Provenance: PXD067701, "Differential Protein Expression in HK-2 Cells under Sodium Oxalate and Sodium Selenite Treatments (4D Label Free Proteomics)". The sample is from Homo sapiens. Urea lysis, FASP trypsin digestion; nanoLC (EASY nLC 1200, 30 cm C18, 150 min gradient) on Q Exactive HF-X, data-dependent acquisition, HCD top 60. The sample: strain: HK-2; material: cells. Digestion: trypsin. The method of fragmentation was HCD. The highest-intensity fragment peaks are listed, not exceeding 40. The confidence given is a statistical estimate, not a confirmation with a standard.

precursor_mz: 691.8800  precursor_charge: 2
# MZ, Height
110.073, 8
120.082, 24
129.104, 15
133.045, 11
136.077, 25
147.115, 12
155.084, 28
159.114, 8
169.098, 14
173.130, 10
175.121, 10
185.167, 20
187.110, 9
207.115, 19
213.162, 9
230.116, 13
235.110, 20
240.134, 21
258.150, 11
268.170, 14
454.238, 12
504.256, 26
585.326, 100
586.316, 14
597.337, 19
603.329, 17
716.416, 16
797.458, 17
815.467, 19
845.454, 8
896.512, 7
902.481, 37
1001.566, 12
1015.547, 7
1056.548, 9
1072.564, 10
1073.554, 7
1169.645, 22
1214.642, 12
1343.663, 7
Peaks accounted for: y1+ at 147.115, y8+ at 815.467, y10+ at 1001.566, b2+ at 235.110, y1-H2O+ at 129.104, y8-H2O+ at 797.458, y9-H2O+ at 896.512, a2+ at 207.115, immonium F at 120.082, immonium Y at 136.077
ID: AYFSVGLQGIAEK
Posterior probability: 70%